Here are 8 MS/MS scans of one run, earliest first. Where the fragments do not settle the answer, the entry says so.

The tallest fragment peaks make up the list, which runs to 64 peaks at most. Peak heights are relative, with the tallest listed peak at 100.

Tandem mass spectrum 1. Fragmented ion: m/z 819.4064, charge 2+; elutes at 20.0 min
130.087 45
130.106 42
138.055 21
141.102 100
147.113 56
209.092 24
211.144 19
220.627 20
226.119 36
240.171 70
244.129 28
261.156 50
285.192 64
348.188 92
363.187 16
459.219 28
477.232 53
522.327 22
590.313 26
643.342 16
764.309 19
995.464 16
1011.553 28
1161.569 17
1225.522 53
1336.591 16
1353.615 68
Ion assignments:
- 130.09: y1-NH3
- 147.11: y1
- 244.13: y2-NH3
- 261.16: y2
- 285.19: b2
- 348.19: y3
- 459.22: y4-H2O
- 477.23: y4
- 590.31: y5
- 643.34: b5
- 995.46: y8
- 1161.57: b9
- 1225.52: y10
- 1336.59: y11-NH3
- 1353.62: y11
ID: [+57.0215]-VKKDDEEFIESNK
Confidence: favoured
Next best: VK[+57.0215]KDDEEFIESNK, outside chance
Positional isomers that this scan does not fully resolve.
Precursor neutral mass: 1636.798 Da

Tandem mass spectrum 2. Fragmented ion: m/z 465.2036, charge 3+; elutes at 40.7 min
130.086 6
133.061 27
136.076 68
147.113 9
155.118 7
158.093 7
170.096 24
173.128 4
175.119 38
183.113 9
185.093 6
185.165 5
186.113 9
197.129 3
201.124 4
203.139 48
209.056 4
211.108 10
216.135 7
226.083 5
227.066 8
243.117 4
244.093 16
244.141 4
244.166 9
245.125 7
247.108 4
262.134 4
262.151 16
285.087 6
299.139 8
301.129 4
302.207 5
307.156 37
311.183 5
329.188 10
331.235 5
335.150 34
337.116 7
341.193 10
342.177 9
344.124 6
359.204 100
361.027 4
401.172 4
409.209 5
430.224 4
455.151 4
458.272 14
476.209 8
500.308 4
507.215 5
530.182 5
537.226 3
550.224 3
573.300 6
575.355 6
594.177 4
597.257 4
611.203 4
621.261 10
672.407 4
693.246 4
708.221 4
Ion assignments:
- 136.08: immonium Y
- 158.09: y1-NH3
- 175.12: y1
- 244.14: y2-H2O
- 245.13: y2-NH3
- 262.15: y2
- 341.19: y3-H2O
- 342.18: y3-NH3
- 359.20: y3
- 458.27: y4
- 573.30: y5
- 594.18: b4
- 708.22: b5
ID: DQYYNIDVPSR, carrying an aluminium ion in place of three protons (+23.958 Da) at an undetermined site
Confidence: probable
Precursor neutral mass: 1392.589 Da

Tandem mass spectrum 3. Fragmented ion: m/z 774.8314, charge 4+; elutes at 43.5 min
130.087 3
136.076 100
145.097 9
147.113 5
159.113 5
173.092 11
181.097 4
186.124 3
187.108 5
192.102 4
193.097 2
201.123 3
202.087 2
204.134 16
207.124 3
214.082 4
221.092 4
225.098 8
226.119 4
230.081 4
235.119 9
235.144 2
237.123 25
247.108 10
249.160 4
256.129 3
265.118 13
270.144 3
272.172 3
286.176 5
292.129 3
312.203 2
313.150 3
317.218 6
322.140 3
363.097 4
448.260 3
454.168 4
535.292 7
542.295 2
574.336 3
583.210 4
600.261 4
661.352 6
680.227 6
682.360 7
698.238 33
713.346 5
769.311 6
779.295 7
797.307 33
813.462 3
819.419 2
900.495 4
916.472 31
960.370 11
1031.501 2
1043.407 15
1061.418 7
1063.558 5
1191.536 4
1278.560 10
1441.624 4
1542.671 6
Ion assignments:
- 130.09: y1-NH3
- 136.08: immonium Y
- 147.11: y1
- 159.11: y3++
- 186.12: y2-H2O
- 187.11: y2-NH3
- 193.10: YG-CO internal
- 201.12: VT internal
- 204.13: y2
- 207.12: PH-CO internal
- 221.09: YG internal
- 225.10: b2
- 235.12: PH internal
- 237.12: YT-CO internal
- 247.11: YT-H2O internal
- 265.12: YT internal
- 317.22: y3
- 322.14: TYG internal
- 363.10: SC[+57.0215]D internal
- 448.26: y4
- 454.17: b5
- 535.29: y5
- 583.21: b6
- 600.26: PHFSM internal
- 680.23: b7-H2O
- 682.36: y6
- 698.24: b7
- 713.35: PHFSMI internal
- 769.31: a8
- 779.30: b8-H2O
- 797.31: b8
- 819.42: y7
- 916.47: y8
- 960.37: b9
- 1031.50: y9
- 1043.41: b10-H2O
- 1061.42: b10
- 1191.54: y10
- 1278.56: y11
- 1441.62: y12
- 1542.67: y13
ID: HSGGDEDVYTYGSSVTYSC[+57.0215]DPHFSMIGK
Confidence: favoured
Precursor neutral mass: 3095.296 Da

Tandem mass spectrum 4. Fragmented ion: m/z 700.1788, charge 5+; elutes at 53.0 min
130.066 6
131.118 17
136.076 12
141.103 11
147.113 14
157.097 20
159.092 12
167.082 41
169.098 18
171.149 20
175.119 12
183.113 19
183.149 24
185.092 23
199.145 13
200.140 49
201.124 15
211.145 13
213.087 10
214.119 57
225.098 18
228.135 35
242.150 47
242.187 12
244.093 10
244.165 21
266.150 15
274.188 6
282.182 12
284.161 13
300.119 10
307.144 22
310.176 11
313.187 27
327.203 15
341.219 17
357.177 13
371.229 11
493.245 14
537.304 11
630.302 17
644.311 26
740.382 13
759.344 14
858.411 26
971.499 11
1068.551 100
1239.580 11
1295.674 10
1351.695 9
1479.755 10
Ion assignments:
- 147.11: y1
- 159.09: immonium W
- 242.19: b2
- 266.15: PSV-H2O internal
- 284.16: PSV internal
- 307.14: y2
- 313.19: VVN internal
- 327.20: QVV internal
- 341.22: VLQ internal
- 357.18: EVQ internal
- 371.23: b3
- 493.25: y4
- 630.30: y5
- 740.38: b13++
- 759.34: y6
- 858.41: y7
- 971.50: y8
- 1068.55: y9
- 1295.67: y11
- 1351.70: b12
- 1479.76: b13
ID: LKETWTGHIGEVQPSVLQVVNLPIVEHSVC[+57.0215]K
Confidence: probable
Precursor mass error: +0.8 ppm | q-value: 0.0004 | Precursor neutral mass: 3495.858 Da

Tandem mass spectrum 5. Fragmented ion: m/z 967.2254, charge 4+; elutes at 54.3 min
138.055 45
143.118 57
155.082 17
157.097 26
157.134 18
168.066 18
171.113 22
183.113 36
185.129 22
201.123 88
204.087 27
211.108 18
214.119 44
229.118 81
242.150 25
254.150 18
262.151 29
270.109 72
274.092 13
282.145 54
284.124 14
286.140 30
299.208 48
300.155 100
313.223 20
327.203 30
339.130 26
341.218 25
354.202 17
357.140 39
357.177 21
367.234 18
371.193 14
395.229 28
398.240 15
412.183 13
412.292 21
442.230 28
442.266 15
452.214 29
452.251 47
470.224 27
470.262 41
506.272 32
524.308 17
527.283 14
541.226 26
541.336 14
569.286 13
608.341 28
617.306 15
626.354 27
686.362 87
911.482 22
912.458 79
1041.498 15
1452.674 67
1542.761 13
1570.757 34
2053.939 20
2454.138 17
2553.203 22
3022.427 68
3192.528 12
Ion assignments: none made
ID: no reliable match
Precursor neutral mass: 3864.872 Da

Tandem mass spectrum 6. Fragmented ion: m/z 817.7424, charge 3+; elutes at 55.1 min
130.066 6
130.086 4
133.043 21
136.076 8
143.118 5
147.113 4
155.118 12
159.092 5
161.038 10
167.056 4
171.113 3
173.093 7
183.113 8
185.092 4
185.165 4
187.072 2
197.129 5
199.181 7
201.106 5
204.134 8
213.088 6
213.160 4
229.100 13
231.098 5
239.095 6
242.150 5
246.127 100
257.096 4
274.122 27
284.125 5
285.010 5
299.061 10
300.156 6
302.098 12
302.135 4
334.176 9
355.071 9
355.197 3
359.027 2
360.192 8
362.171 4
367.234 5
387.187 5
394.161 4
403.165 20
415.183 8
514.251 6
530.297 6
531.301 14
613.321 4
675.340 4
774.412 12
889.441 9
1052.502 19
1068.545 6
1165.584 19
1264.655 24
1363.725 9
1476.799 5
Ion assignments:
- 130.09: y1-NH3
- 133.04: a1
- 136.08: immonium Y
- 143.12: AV-CO internal
- 147.11: y1
- 171.11: AV internal
- 173.09: TA internal
- 185.17: LV-CO internal
- 187.07: GE internal
- 213.09: ET-H2O internal
- 213.16: LV internal
- 231.10: ET internal
- 246.13: a2
- 274.12: b2
- 284.13: ETA-H2O internal
- 300.16: GEL internal
- 302.10: DGE internal
- 302.14: ETA internal
- 387.19: y3-H2O
- 403.17: b3
- 415.18: DGEL internal
- 675.34: y5
- 774.41: y6
- 889.44: y7
- 1052.50: y8
- 1165.58: y9
- 1264.66: y10
- 1363.73: y11
- 1476.80: y12
ID: C[+57.0215]LETAVDGELVVLYDVNREEK
Confidence: secure
Precursor mass error: +2.2 ppm | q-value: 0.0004 | Precursor neutral mass: 2450.205 Da

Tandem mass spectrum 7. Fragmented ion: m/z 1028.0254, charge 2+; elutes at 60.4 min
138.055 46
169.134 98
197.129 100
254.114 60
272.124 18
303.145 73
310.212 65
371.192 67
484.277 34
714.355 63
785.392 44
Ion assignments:
- 169.13: PV-CO internal
- 197.13: PV internal
- 254.11: b3-H2O
- 272.12: b3
- 303.15: y2
- 310.21: PVI internal
- 371.19: b4
- 484.28: b5
- 714.36: y6
- 785.39: y7
ID: SSPVIIDASTAIDAPSNLHF
Confidence: probable
Precursor mass error: +2.0 ppm | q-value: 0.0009 | Precursor neutral mass: 2054.036 Da

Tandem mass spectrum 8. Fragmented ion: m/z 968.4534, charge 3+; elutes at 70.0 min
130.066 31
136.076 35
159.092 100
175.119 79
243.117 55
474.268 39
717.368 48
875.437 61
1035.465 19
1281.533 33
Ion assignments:
- 136.08: immonium Y
- 159.09: immonium W
- 175.12: y1
- 474.27: y4
- 717.37: y6
- 875.44: y8
- 1035.47: y9
- 1281.53: y11
ID: LATTGQLYLAWQSGMDMC[+57.0215]SAGWLADR at M+1
Confidence: uncertain
Precursor neutral mass: 2902.338 Da (M+1 peak)

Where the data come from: organism=Equus caballus. The sample: material: synovial fluid; health: osteoarthritis; extract: ProteoMiner low-abundance protein enrichment, on-bead tryptic digest. Proteins were proteolysed with trypsin. Measured on Q Exactive.